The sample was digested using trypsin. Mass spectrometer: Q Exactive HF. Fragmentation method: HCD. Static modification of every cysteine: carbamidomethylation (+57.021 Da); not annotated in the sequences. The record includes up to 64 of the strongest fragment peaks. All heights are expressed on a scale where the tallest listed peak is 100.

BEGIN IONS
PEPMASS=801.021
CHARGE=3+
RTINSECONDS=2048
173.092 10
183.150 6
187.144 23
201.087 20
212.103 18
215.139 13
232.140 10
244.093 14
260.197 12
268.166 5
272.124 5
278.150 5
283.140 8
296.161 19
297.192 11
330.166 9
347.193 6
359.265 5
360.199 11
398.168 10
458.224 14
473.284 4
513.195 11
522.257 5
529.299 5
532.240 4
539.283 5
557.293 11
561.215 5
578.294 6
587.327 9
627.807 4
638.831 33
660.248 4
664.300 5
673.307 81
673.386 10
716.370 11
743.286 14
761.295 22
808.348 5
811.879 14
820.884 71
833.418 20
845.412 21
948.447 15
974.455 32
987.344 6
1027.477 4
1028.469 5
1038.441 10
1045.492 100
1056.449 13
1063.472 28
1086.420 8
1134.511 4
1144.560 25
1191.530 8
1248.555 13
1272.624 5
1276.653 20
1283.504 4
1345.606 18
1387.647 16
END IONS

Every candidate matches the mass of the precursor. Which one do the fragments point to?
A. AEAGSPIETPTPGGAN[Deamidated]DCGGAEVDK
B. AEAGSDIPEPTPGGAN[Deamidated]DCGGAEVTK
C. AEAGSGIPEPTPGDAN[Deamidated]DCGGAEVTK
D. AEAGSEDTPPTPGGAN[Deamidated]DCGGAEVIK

D
b and y ions matched in the spectrum: 2 for A, 2 for B, 2 for C and 18 for D.

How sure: 99%
Fragment annotation: {"y14^2": 673.307, "y17^2": 820.884, "y10": 1063.472, "b8": 761.295, "b2": 201.087, "y8": 833.418, "int TPP": 296.161, "int PGG": 212.103, "y14": 1345.606, "y9": 948.447, "b8-H2O": 743.286, "int GAN[Deamidated]": 244.093, "y17-H2O^2": 811.879, "y13": 1248.555, "b11": 1056.449, "y2": 260.197, "int PGGAN[Deamidated]D": 513.195, "b11-H2O": 1038.441, "b5-H2O": 398.168, "y7": 673.386, "a2": 173.092, "int PGGA": 283.140, "y12": 1191.530, "y3": 359.265, "int TPP-H2O": 278.150, "y14-H2O^2": 664.300, "b3": 272.124, "y10^2": 532.240, "y11": 1134.511, "b7": 660.248}